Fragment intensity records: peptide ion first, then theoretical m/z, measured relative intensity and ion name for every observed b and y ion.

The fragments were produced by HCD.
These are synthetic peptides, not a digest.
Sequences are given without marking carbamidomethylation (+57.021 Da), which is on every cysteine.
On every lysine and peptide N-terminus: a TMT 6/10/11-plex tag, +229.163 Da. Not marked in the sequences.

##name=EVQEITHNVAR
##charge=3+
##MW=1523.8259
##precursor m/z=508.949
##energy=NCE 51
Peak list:
175.119 [34] (y1)
246.156 [8] (y2)
298.667 [3] (y5++)
345.224 [9] (y3)
359.213 [100] (b1)
458.281 [61] (b2)
459.267 [31] (y4)
586.340 [43] (b3)
596.326 [9] (y5)
697.374 [6] (y6)
715.382 [18] (b4)
828.466 [1] (b5)
//

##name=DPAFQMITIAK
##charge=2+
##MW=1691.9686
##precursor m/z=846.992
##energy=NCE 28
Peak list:
345.197 [100] (b1)
376.276 [38] (y1)
442.250 [6] (b2)
447.313 [37] (y2)
513.287 [18] (b3)
560.397 [17] (y3)
660.355 [22] (b4)
661.445 [38] (y4)
674.897 [5] (y10++)
774.529 [22] (y5)
788.414 [29] (b5)
905.569 [20] (y6)
919.455 [24] (b6)
1032.539 [18] (b7)
1033.628 [17] (y7)
1133.586 [12] (b8)
1180.696 [10] (y8)
1246.670 [7] (b9)
1251.733 [4] (y9)
1317.707 [7] (b10)
1348.786 [43] (y10)
//

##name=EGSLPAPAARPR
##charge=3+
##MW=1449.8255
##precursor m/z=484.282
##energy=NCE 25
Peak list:
175.119 [22] (y1)
272.172 [8] (y2)
334.204 [95] (y6++)
359.213 [3] (b1)
416.234 [4] (b2)
418.248 [34] (y8++)
499.310 [7] (y4)
503.266 [24] (b3)
518.307 [5] (y10++)
546.817 [11] (y11++)
570.347 [11] (y5)
590.338 [12] (b10++)
616.350 [100] (b4)
638.864 [8] (b11++)
667.400 [60] (y6)
738.437 [9] (y7)
784.440 [50] (b6)
835.490 [7] (y8)
//

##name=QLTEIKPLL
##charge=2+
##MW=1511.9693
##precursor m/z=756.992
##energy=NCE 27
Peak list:
342.239 [8] (y3)
358.229 [23] (b1)
471.313 [15] (b2)
572.361 [8] (b3)
586.376 [100] (b6++)
634.903 [4] (b7++)
691.445 [42] (b8++)
699.497 [11] (y4)
701.403 [11] (b4)
812.581 [8] (y5)
814.487 [8] (b5)
941.623 [3] (y6)
1042.671 [7] (y7)
1155.755 [7] (y8)
1171.745 [3] (b6)
//

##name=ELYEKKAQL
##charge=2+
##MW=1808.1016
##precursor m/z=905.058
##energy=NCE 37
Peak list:
359.213 [74] (b1)
472.297 [52] (b2)
523.360 [28] (y5++)
561.334 [5] (b5++)
587.882 [8] (y6++)
635.360 [25] (b3)
669.413 [23] (y7++)
688.456 [32] (y4)
725.955 [73] (y8++)
739.963 [66] (b6++)
764.403 [33] (b4)
775.482 [69] (b7++)
839.511 [100] (b8++)
1045.713 [26] (y5)
1121.661 [24] (b5)
1174.756 [17] (y6)
1337.819 [24] (y7)
1450.903 [14] (y8)
//